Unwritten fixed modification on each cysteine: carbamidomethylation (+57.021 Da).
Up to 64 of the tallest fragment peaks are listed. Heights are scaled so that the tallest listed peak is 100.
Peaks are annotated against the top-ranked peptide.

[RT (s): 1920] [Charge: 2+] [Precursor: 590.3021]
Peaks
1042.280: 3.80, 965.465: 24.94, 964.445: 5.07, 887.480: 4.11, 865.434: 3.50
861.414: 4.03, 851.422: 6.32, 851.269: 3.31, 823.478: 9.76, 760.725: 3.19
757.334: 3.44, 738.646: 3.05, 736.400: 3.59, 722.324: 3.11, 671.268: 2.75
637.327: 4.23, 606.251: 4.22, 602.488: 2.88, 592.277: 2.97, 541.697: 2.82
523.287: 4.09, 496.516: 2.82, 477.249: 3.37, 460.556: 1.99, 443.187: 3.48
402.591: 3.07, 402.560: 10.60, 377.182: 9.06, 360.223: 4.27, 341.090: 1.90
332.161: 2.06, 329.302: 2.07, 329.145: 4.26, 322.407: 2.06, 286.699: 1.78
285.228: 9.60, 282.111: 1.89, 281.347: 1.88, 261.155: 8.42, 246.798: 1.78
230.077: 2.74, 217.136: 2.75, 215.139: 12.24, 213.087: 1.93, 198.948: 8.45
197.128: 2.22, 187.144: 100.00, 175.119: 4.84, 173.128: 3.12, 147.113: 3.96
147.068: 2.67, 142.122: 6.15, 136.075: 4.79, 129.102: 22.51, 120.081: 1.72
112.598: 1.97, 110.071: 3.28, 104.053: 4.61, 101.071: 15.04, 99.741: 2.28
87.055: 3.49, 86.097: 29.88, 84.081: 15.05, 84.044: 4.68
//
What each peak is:
187.14,a2
86.10,immonium L/I
965.47,y8
129.10,y1-H2O
84.08,immonium K-NH3
215.14,b2
377.18,internal VNY
261.16,y2
851.42,y7
136.08,immonium Y
360.22,y3
329.15,internal NDV
637.33,y5
523.29,y4
147.11,y1
736.40,y6
87.06,immonium N
443.19,internal NDVN
230.08,internal ND
197.13,b2-H2O
Top hit: TINDVNYVNK - confident
Modifications: none
Calculated mass: 1178.5932 Da
Mass error: -3.0 ppm
Bonds covered: 8 of 9
Protein match: DDHD domain-containing protein (A0A5K4FFE9)
Organism: Schistosoma mansoni
Neutral mass: 1178.590 Da
Residues whose order the peaks leave open: T1-I2

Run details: Taxonomy: Schistosoma mansoni. Recorded for this sample: material: esophageal fragment of adult worm; time: adult, 45 days after mouse infection. Protein cleavage by trypsin. Measured on Q Exactive HF.